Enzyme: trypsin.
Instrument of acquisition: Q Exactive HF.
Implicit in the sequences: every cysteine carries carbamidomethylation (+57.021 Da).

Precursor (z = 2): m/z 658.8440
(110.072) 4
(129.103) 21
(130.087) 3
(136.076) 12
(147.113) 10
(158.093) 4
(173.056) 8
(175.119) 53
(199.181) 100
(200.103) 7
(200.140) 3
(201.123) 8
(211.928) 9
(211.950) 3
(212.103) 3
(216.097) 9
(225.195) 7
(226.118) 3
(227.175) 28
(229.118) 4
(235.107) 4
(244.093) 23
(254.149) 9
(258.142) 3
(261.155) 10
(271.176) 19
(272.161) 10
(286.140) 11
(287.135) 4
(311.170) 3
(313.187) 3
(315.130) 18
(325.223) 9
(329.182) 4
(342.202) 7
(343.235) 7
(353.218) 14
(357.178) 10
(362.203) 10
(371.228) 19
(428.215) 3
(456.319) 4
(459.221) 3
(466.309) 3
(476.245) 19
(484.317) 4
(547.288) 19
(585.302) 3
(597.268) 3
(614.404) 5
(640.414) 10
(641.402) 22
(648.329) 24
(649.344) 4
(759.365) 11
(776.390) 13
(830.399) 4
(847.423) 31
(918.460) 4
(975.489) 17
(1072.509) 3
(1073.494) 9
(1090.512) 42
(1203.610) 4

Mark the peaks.
147.113 y1+ +K; 261.155 y2+ +N; 362.203 y3+ +T; 476.245 y4+ +N; 547.288 y5+ +A; 648.329 y6+ +T; 776.390 y7+ +Q; 847.423 y8+ +A; 918.460 y9+ +A; 975.489 y10+ +G; 1090.512 y11+ +D; 227.175 b2+ +IL; 342.202 b3+ +D; 129.103 y1-H2O+; 130.087 y1-NH3+; 459.221 y4-NH3+; 759.365 y7-NH3+; 830.399 y8-NH3+; 1072.509 y11-H2O+; 1073.494 y11-NH3+; 199.181 a2+; 173.056 DG internal; 200.103 AQ internal; 201.123 LD-CO internal; 216.097 NT internal; 229.118 LD internal; 244.093 DGA internal; 286.140 LDG internal; 287.135 TAN internal; 315.130 DGAA internal; 357.178 LDGA internal

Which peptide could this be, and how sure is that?
ILDGAAQTANTNK
Match probability: 99%

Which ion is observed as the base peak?
You are looking at a2+ at m/z 199.181, which corresponds to the first 2 residues (IL), charge 1+, minus CO.